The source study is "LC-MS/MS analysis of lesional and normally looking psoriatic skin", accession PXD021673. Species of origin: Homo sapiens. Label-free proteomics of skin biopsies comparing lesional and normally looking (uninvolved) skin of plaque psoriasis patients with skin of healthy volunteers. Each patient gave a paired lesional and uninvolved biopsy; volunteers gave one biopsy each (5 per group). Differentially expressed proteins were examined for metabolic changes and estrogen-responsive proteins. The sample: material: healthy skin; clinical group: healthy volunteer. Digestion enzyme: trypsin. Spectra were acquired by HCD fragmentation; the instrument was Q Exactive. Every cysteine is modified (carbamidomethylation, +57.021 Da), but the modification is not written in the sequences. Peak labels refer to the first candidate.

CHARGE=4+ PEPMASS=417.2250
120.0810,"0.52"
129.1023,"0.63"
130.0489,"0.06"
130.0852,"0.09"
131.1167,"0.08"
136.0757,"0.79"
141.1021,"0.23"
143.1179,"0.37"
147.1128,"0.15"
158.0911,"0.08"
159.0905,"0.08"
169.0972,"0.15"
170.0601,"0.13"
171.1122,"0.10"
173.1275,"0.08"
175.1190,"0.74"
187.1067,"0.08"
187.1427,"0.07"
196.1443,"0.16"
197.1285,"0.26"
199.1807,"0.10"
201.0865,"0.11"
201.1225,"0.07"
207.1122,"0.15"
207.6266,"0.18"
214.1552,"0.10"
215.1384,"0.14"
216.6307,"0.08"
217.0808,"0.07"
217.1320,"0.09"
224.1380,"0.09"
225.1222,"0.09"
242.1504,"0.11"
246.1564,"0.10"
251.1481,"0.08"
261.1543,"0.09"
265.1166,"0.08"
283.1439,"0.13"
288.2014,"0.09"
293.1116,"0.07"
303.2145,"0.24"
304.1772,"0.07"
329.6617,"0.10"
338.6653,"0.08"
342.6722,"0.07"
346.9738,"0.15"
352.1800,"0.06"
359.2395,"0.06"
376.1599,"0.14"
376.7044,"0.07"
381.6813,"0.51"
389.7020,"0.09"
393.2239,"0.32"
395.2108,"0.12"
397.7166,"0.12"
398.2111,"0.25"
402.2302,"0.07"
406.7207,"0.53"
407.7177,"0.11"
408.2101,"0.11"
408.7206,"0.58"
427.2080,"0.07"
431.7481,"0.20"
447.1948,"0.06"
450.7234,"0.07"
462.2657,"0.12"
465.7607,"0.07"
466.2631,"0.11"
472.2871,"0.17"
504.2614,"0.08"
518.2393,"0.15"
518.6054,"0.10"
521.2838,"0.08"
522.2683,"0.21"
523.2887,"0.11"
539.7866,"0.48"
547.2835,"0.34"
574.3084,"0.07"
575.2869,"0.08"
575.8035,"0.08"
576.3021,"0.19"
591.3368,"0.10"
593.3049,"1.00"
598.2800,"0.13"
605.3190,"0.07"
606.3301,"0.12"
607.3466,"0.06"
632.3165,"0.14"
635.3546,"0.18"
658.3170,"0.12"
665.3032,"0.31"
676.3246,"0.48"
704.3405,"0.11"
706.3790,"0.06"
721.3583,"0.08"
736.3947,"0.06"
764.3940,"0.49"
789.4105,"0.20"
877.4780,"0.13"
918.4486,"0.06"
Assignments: 136.0757: immonium Y; 158.0911: y1-NH3; 175.1190: y1; 187.1427: a2; 197.1285: b2-H2O; 207.6266: y3-H2O 2+; 215.1384: b2; 216.6307: y3 2+; 303.2145: y2; 329.6617: y5-H2O 2+; 338.6653: y5 2+; 395.2108: y6 2+; 450.7234: y7-H2O 2+; 472.2871: int. TRLT; 547.2835: y4; 658.3170: y5-H2O; 676.3246: y5; 789.4105: y6; 877.4780: b7; 918.4486: y7
Proposed sequence: ITRLTYEIEDEKR
Match confidence: 0.98
Mods: none
Theoretical neutral mass: 1664.8733 Da
Precursor error: -1.5 ppm
Share of listed intensity explained: 26%
Bond coverage: 8 of 12
Source protein: Desmoplakin (DSP, P15924)
Location: 1111-1123
Taxon: Homo sapiens
Measured neutral mass: 1664.871 Da
Residues whose order the peaks leave open: I1-T2, R3-Y6